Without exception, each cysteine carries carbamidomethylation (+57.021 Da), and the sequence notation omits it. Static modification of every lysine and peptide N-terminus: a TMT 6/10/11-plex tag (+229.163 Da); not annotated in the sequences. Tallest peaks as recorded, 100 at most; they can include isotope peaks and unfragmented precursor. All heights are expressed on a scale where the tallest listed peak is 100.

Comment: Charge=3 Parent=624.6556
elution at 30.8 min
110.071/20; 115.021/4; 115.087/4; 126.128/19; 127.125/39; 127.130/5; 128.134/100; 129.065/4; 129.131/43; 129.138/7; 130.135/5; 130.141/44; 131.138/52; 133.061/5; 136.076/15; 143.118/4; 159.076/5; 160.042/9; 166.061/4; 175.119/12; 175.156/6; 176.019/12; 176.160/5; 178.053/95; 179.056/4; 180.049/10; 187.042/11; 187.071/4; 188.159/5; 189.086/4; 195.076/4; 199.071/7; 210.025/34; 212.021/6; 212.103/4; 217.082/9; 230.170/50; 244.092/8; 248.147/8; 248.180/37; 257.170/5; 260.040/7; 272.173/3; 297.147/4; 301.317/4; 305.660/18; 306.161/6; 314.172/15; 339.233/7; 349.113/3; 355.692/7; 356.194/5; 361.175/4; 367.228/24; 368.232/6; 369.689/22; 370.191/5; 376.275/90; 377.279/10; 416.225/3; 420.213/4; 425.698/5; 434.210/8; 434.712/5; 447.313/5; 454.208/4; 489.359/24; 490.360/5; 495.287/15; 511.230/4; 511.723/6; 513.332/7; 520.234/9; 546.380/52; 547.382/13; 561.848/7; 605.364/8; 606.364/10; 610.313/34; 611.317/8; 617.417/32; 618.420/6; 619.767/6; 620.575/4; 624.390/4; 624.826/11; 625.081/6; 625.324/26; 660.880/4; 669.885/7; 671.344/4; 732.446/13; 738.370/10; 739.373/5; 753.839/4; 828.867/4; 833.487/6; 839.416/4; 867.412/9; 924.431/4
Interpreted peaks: [(376.275, "y1 +K"), (489.359, "y2 +L"), (546.380, "y3 +G"), (617.417, "y4 +A"), (732.446, "y5 +D"), (833.487, "y6 +T"), (367.228, "b1 +H"), (495.287, "b2 +Q"), (248.147, "b2^2+"), (610.313, "b3 +D"), (305.660, "b3^2+"), (738.370, "b4 +Q"), (369.689, "b4^2+"), (867.412, "b5 +E"), (434.210, "b5^2+"), (924.431, "b6 +G"), (520.234, "b7^2+ +D"), (297.147, "b3-NH3^2+"), (361.175, "b4-NH3^2+"), (425.698, "b5-NH3^2+"), (454.208, "b6-NH3^2+"), (511.230, "b7-H2O^2+"), (511.723, "b7-NH3^2+"), (339.233, "a1"), (839.416, "a5"), (129.065, "int(AG)"), (159.076, "int(EG-CO)"), (187.071, "int(EG)"), (189.086, "int(DT-CO)"), (199.071, "int(DT-H2O)"), (217.082, "int(DT)"), (244.092, "int(QD)"), (110.071, "Imm-H"), (230.170, "cleaved tag"), (126.128, "tag reporter"), (127.125, "tag reporter"), (127.130, "tag reporter"), (128.134, "tag reporter"), (129.131, "tag reporter"), (129.138, "tag reporter"), (130.135, "tag reporter"), (130.141, "tag reporter"), (131.138, "tag reporter"), (306.161, "b3^2+ 13C"), (368.232, "b1 13C"), (370.191, "b4^2+ 13C"), (377.279, "y1 13C"), (434.712, "b5^2+ 13C"), (490.360, "y2 13C"), (547.382, "y3 13C"), (611.317, "b3 13C"), (618.420, "y4 13C"), (739.373, "b4 13C")]
Leading candidate: HQDQEGDTDAGLK
Estimated probability: 99%
Also possible: -
Modified residues: only the fixed ones; Chemical formula: C72[13C]8H128N20[15N]2O29; Precursor error: +1.2 ppm; Bond coverage: 12 of 12; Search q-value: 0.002; Neutral mass: 1870.945 Da; Termini: one end was not made by the enzyme

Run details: Source species: Homo sapiens. Sample details: treatment: in vitro phosphorylation by ZAP70. Proteolytic enzyme: trypsin.